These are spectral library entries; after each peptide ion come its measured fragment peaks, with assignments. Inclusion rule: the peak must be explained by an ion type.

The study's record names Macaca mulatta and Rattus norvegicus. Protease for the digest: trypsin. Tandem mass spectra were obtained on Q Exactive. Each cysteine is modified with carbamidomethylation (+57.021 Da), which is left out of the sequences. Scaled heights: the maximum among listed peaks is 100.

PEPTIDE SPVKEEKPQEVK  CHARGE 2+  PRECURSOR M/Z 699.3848
129.1020;100.0 y1-H2O
147.1120;23.4 y1
157.0964;22.6 a2
185.0918;25.4 b2
246.1802;20.9 y2
284.1576;16.2 b3
355.1609;13.2 internal-PQE
600.3359;44.1 y5
986.5156;16.9 y8
Match probability: 99%

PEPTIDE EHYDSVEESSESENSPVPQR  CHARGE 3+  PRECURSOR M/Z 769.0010
175.1183;27.2 y1
249.0973;5.6 b2-H2O
267.1090;8.6 b2
383.2015;15.1 y3-NH3
400.2292;100.0 y3
596.3500;48.1 y5
683.3770;26.8 y6
713.2887;8.2 b6-H2O
731.3019;16.5 b6
797.4255;23.5 y7
842.3431;5.8 b7-H2O
860.3444;16.4 b7
926.4588;6.0 y8
996.4896;7.5 y9-NH3
1013.4887;8.1 y9
Match probability: 99%

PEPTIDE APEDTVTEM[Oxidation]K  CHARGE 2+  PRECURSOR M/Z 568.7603
84.0447;28.7 immonium E-H2O
84.0809;59.1 immonium K-NH3
102.0550;29.4 immonium E
129.1017;100.0 y1-H2O
130.0860;28.1 y1-NH3
141.1020;69.3 a2
147.1120;38.4 y1
169.0966;43.9 b2
230.1489;11.3 y2-CH4SO
294.1468;39.4 y2
298.1388;10.5 b3
342.1287;36.2 internal-PED
405.1798;6.9 y3-H2O
460.2387;11.7 y4-CH4SO
501.2416;32.4 y9-CH4SO 2+
524.2363;61.6 y4
533.2396;54.4 y9 2+
623.3016;25.0 y5
660.3555;8.6 y6-CH4SO
724.3560;11.7 y6
775.3766;26.0 y7-CH4SO
839.3731;43.0 y7
904.4178;29.3 y8-CH4SO
950.4064;12.2 y8-H2O
968.4152;36.1 y8
Match probability: 99%

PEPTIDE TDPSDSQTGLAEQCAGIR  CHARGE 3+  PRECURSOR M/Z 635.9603
175.1188;77.9 y1
189.0861;22.7 a2
217.0813;25.4 b2
288.2012;24.1 y2
345.2230;22.3 y3
416.2606;28.5 y4
576.2910;85.0 y5
704.3502;82.7 y6
833.3958;88.7 y7
904.4262;100.0 y8
1074.5295;19.8 y10
Match probability: 99%

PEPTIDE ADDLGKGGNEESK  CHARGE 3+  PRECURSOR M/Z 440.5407
102.0549;7.7 immonium E
129.1019;100.0 y1-H2O
130.0859;13.0 y1-NH3
147.1121;20.0 y1
159.0757;45.5 a2
171.1118;2.7 internal-LG
186.1231;39.2 internal-GK
187.0706;39.9 b2
201.1224;35.5 internal-DL-CO
203.0656;3.8 internal-DD-CO
216.1333;9.1 y2-H2O
229.1176;7.6 internal-DL
231.0605;8.9 internal-DD
234.1440;45.2 y2
284.0879;2.4 b3-H2O
302.0968;19.6 b3
345.1754;7.1 y3-H2O
363.1845;6.3 y3
416.1925;2.7 y8-NH3 2+
424.7054;11.7 y8 2+
453.2179;24.8 y9 2+
492.2246;3.1 y4
509.7621;16.6 y10 2+
558.7587;2.2 y11-NH3 2+
567.2730;22.5 y11 2+
624.7864;13.0 y12 2+
702.3083;5.9 y7-H2O
703.2897;2.9 y7-NH3
720.3130;85.1 y7
848.4044;6.6 y8
888.4037;2.6 y9-NH3
905.4272;25.9 y9
Match probability: 99%